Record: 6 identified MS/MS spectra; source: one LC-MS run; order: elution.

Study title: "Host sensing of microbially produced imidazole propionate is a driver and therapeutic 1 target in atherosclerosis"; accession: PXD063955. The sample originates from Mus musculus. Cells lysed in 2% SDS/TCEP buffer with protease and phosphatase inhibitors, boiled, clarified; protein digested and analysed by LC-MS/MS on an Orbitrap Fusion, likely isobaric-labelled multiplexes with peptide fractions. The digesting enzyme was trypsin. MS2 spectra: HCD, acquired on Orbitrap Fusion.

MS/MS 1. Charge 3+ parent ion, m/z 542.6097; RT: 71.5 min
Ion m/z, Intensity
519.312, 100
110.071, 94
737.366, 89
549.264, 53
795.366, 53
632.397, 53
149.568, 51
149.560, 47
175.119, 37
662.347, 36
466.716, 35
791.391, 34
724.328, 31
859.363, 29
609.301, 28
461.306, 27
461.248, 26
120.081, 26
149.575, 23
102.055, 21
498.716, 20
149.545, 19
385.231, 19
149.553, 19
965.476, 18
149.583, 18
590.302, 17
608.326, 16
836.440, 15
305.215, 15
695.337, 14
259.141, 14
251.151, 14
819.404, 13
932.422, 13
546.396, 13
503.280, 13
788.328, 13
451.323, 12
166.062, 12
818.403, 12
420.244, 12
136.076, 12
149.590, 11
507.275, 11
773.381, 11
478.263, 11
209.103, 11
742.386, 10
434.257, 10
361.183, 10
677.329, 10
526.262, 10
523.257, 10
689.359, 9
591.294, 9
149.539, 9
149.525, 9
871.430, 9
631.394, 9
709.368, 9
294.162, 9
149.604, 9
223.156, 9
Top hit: (tmtpro)-EC(cam)TLEVEGQTR (90%)
Fragment annotation: 102.06 is imm E, 175.12 is y1, 259.14 is y2-NH3, 305.22 is cleaved tag, 434.26 is b1, 461.25 is y4, 677.33 is b3-H2O, 689.36 is y6, 695.34 is b3, 818.40 is y7
Likely also present: (tmtpro)-DSTEVEISTGER (3+, m/z 542.94): 361.18 is y3, 507.28 is b2, 549.26 is y5, 608.33 is b3, 662.35 is y6, 737.37 is b4, 791.39 is y7, 836.44 is b5, 965.48 is b6

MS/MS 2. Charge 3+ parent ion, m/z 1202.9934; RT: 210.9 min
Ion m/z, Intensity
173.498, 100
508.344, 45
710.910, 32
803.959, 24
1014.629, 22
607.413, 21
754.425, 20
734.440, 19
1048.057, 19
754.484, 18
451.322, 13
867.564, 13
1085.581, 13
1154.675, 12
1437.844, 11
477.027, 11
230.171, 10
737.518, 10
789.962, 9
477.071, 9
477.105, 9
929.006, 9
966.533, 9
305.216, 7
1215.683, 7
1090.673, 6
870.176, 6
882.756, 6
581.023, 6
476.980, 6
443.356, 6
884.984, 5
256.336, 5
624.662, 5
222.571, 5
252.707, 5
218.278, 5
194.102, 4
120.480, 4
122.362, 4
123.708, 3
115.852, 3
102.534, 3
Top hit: (tmtpro)-K(tmtpro)YGGPPPDSVYSGQQPSVGTEIFVGK(tmtpro) (99%)
Fragment annotation: 305.22 is cleaved tag, 451.32 is y1, 508.34 is y2, 607.41 is y3, 710.91 is b8^2, 737.52 is b1, 754.43 is b9^2, 754.48 is y4, 803.96 is b10^2, 867.56 is y5, 929.01 is b12^2, 1014.63 is b4, 1085.58 is b15^2, 1154.68 is y8, 1437.84 is y11

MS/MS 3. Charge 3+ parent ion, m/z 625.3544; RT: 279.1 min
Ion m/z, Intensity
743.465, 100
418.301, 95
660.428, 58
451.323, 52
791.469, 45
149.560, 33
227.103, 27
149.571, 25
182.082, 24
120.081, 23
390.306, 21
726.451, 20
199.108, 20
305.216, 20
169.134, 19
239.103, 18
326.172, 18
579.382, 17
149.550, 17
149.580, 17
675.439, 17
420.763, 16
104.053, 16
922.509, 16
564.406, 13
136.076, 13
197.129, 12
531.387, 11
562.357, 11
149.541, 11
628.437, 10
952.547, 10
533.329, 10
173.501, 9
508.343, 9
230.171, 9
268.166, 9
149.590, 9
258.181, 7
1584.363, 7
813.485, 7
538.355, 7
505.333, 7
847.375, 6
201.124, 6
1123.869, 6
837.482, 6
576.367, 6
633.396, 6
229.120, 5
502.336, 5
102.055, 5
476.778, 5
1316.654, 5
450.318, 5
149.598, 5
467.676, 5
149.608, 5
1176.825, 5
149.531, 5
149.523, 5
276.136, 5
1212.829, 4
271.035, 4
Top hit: (tmtpro)-IIEMMPEFQK(tmtpro) (99%)
Fragment annotation: 102.06 is imm E, 104.05 is imm M, 120.08 is imm F, 305.22 is cleaved tag, 390.31 is a1, 418.30 is b1, 451.32 is y1, 476.78 is y5^2, 531.39 is b2, 562.36 is y2-NH3, 579.38 is y2, 660.43 is b3, 726.45 is y3, 791.47 is b4, 837.48 is y4-H2O, 922.51 is b5, 952.55 is y5

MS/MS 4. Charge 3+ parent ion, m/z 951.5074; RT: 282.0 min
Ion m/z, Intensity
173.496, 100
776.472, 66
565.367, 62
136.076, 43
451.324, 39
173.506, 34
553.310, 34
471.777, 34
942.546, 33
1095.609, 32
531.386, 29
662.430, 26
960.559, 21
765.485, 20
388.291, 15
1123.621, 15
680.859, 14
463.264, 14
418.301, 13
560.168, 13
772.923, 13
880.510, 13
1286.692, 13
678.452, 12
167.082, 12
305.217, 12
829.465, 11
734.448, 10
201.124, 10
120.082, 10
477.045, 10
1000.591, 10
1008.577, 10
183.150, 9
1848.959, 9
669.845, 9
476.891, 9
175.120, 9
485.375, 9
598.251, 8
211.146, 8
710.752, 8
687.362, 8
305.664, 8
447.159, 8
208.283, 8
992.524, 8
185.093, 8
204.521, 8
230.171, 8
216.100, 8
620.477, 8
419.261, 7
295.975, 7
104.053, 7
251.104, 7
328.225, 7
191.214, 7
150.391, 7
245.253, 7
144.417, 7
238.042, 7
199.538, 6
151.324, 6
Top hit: (tmtpro)-LIMNPSYYSLGDVSQDSINK(tmtpro) (99%)
Fragment annotation: 104.05 is imm M, 136.08 is imm Y, 167.08 is int(PS-H2O), 185.09 is int(PS), 201.12 is int(SL), 216.10 is int(SQ), 251.10 is int(SY), 305.22 is cleaved tag, 418.30 is b1, 451.32 is y1, 531.39 is b2, 565.37 is y2, 598.25 is int(PSYYS), 662.43 is b3, 678.45 is y3, 765.49 is y4, 776.47 is b4, 880.51 is y5, 942.55 is b6-H2O, 960.56 is b6, 1008.58 is y6, 1095.61 is y7, 1123.62 is b7, 1286.69 is b8

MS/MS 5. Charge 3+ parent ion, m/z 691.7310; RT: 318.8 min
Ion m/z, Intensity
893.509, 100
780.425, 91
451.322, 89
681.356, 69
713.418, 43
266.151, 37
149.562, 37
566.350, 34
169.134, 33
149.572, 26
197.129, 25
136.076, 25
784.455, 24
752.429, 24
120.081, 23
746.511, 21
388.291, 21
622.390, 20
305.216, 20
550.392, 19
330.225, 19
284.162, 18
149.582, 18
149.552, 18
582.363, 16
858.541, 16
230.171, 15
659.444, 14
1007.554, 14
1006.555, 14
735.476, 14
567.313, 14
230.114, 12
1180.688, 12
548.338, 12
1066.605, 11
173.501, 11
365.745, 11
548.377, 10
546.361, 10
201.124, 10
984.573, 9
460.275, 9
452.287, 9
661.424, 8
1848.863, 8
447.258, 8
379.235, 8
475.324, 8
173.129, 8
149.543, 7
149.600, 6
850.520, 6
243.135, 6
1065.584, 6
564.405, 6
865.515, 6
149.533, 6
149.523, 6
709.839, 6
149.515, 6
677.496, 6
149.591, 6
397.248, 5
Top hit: (tmtpro)-FDNVLPVSLAFDK(tmtpro) (90%)
Fragment annotation: 120.08 is imm F, 169.13 is int(PV-CO), 173.13 is int(SL-CO), 197.13 is int(PV), 201.12 is int(SL), 266.15 is int(PVS-H2O), 284.16 is int(PVS), 305.22 is cleaved tag, 397.25 is int(LPVS), 451.32 is y1, 452.29 is b1, 548.34 is y2-H2O, 566.35 is y2, 567.31 is b2, 681.36 is b3, 713.42 is y3, 752.43 is a4, 780.43 is b4, 784.46 is y4, 865.52 is a5, 893.51 is b5, 984.57 is y6, 1180.69 is y8

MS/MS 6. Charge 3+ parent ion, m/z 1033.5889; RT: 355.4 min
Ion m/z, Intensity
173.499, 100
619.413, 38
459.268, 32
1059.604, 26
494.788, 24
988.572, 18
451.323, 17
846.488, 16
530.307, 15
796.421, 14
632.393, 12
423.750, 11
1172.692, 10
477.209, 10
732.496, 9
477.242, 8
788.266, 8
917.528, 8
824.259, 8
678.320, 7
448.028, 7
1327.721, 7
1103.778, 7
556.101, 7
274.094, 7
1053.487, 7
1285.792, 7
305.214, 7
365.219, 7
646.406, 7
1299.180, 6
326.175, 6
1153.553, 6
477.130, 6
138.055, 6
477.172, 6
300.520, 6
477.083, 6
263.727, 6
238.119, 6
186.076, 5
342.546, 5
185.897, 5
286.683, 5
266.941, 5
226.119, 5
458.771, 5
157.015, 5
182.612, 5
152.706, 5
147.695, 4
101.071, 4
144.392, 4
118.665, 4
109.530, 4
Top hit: (tmtpro)-EVLAEAAAILEPVGLQEEAELPAK(tmtpro) (90%)
Fragment annotation: 101.07 is imm Q, 305.21 is cleaved tag, 326.18 is int(EPV), 451.32 is y1, 619.41 is y3, 646.41 is b3, 732.50 is y4, 846.49 is b5, 917.53 is b6, 988.57 is b7, 1059.60 is b8, 1172.69 is b9, 1285.79 is b10